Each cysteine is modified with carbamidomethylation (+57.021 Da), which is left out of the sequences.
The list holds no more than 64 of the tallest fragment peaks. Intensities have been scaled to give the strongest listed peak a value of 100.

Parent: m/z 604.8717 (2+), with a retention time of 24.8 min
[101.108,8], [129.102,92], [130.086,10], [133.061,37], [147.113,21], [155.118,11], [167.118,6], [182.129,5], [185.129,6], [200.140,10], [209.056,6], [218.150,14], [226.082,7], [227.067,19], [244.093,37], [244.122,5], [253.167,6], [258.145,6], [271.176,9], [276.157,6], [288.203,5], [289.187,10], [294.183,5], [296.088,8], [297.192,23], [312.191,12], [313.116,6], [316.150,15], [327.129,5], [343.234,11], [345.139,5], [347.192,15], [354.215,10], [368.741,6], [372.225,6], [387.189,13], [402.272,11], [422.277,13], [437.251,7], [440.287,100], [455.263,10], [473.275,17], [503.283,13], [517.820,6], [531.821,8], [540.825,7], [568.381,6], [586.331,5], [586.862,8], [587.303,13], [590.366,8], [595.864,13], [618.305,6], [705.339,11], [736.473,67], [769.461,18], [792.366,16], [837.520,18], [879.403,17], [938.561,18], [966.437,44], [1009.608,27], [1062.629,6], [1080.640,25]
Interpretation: KAATTPAKPPVK
Confidence in the match: 0.99
Next best: none
Modifications: none
Elemental formula: C55H97N15O15
Calculated monoisotopic mass: 1207.7289 Da
Precursor mass error: -0.0 ppm
Intensity explained: 59%
Bond coverage: 9 of 11
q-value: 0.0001
Fragment matches:
101.108,a1
129.102,y1-H2O
130.086,y1-NH3
147.113,y1
182.129,b2-H2O
200.140,b2
253.167,b3-H2O
271.176,b3
294.183,int. PPV
297.192,int. PAK
343.234,y3
354.215,b4-H2O
368.741,y7++
372.225,b4
422.277,y4-H2O
440.287,y4
455.263,b5-H2O
473.275,b5
531.821,b11++
540.825,y11++
568.381,y5
590.366,int. PAKPPV
595.864,parent-H2O++
736.473,y7
769.461,b8
837.520,y8
938.561,y9
1009.608,y10
1062.629,b11
1080.640,y11

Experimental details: The proteins had been digested by trypsin. The mass spectrometer used was Q Exactive, with HCD as the fragmentation method.